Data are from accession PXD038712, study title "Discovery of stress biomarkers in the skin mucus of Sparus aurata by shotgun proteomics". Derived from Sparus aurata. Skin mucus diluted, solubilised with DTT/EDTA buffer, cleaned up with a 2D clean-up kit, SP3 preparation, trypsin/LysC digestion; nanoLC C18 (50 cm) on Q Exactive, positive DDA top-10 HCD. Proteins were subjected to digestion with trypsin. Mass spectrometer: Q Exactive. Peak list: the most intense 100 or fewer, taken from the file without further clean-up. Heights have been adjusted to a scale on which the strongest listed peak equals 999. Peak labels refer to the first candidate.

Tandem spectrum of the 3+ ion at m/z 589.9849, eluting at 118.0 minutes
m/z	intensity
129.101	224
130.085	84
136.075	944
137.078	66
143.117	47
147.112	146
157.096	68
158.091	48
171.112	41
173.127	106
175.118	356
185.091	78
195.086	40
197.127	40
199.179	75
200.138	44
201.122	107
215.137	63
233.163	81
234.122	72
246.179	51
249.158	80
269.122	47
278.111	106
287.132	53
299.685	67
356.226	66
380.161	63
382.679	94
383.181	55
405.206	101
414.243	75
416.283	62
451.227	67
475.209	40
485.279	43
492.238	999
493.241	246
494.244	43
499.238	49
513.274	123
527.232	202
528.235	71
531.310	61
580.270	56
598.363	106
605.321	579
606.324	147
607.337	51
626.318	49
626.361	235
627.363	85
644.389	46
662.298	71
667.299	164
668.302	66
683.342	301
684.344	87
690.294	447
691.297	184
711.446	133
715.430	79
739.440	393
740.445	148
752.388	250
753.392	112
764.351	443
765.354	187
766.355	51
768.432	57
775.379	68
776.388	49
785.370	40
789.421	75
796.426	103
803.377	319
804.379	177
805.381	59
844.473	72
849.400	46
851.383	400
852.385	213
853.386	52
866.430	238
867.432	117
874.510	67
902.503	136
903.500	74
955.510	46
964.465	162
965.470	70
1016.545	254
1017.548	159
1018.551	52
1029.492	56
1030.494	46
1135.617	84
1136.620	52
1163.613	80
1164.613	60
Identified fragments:
175.118 → y1 +R
405.206 → y3 +TE
492.238 → y4 +S
605.321 → y5 +I
752.388 → y6 +F
866.430 → y7 +N
1029.492 → y8 +Y
513.274 → b4
626.361 → b5 +I
739.440 → b6 +L
902.503 → b7 +Y
1016.545 → b8 +N
1163.613 → b9 +F
158.091 → y1-NH3
287.132 → y2-NH3
475.209 → y4-NH3
849.400 → y7-NH3
200.138 → a2
485.279 → a4
598.363 → a5
711.446 → a6
874.510 → a7
1135.617 → a9
173.127 → IS-CO internal
201.122 → IS internal
278.111 → YN internal
136.075 → immonium Y
137.078 → immonium Y 13C
493.241 → y4 13C
494.244 → y4 13C2
606.324 → y5 13C
627.363 → b5 13C
740.445 → b6 13C
753.392 → y6 13C
867.432 → y7 13C
903.500 → b7 13C
1017.548 → b8 13C
1018.551 → b8 13C2
1030.494 → y8 13C
1136.620 → a9 13C
1164.613 → b9 13C
Best hit: LNREILYNFISTER
Match probability: 99%
Formula: C79H126N22O24 | Calculated mass: 1766.9315 Da | Error: +0.8 ppm | Explained intensity: 53% | Bond coverage: 9 of 13 | Source protein: Complement C3-like (LOC115582874, A0A671YQN5) | Position in protein: 1199-1212 | Measured neutral mass: 1766.933 Da | Stretches of unproven order: L1-E4, T12-E13
Probably co-isolated: HGQGFYLISPSEFER, charge 3, m/z 589.62; its peaks: b2 195.086, y3 451.227, b5 527.232, y4 580.270, y5 667.299, b6 690.294, y6 764.351, b7 803.377, y7 851.383, y8 964.465